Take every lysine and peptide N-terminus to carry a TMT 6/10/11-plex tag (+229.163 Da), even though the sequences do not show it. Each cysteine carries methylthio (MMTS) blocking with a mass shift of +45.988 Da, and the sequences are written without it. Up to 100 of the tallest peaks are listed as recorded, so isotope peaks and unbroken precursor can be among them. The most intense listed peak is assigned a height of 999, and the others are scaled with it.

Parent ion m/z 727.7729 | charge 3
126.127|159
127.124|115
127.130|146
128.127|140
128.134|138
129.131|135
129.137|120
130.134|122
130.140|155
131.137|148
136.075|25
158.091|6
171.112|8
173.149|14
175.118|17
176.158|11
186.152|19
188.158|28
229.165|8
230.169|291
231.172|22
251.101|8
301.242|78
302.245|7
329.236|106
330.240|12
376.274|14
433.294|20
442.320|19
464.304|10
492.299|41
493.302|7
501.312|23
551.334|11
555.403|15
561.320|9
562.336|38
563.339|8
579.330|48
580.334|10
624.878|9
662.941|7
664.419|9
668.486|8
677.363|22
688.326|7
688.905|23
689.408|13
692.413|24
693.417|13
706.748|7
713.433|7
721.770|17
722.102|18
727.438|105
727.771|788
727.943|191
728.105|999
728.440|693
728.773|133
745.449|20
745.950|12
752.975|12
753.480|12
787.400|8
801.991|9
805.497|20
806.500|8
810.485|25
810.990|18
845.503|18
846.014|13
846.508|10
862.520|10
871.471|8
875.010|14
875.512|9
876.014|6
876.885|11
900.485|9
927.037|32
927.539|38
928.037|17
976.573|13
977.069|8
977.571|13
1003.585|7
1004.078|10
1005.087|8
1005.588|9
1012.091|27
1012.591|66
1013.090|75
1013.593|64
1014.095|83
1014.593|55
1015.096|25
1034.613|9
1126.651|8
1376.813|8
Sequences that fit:
  VYSILGATLKDEGK [secure]
PTMs: only the fixed ones; Chemical formula: C91[13C]12H172N19[15N]3O28; Monoisotopic mass: 2180.3025 Da; Error: -2.6 ppm; Matched intensity: 83%; Bonds covered: 11 of 13; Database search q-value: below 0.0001; Taxon: Rattus norvegicus; Observed mass: 2180.297 Da; Order not shown by the fragments: T8-K10
What each peak is: y1 (376.27); y2 (433.29); y3 (562.34); y4 (677.36); y7++ (624.88); y9 (1376.81); y9++ (688.91); y10++ (745.45); y11++ (801.99); y12++ (845.50); y13++ (927.04); b1 (329.24); b2 (492.30); b3 (579.33); b4 (692.41); b5 (805.50); b6 (862.52); b10++ (752.98); b11++ (810.49); b12++ (875.01); b3-H2O (561.32); a1 (301.24); a2 (464.30); a3 (551.33); a4 (664.42); precursor-H2O+++ (721.77); precursor+++ (727.77); internal LG (171.11); internal YS (251.10); immonium Y (136.08); cleaved tag (230.17); reporter (126.13); reporter (127.12); reporter (127.13); reporter (128.13); reporter (128.13); reporter (129.13); reporter (129.14); reporter (130.13); reporter (130.14); reporter (131.14); cleaved tag isotope (231.17); a1 isotope (302.25); b1 isotope (330.24); b2 isotope (493.30); y3 isotope (563.34); b3 isotope (580.33); y9++ isotope (689.41); b4 isotope (693.42); precursor-H2O+++ isotope (722.10); precursor+++ isotope (728.11); precursor+++ 2nd isotope (728.44); precursor+++ 3rd isotope (728.77); y10++ isotope (745.95); b10++ isotope (753.48); b5 isotope (806.50); b11++ isotope (810.99); b12++ isotope (875.51); b12++ 2nd isotope (876.01); y13++ isotope (927.54); y13++ 2nd isotope (928.04)

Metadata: Species listed for the study: Mus musculus and Rattus norvegicus. Proteins were proteolysed with trypsin. Measured on Q Exactive HF.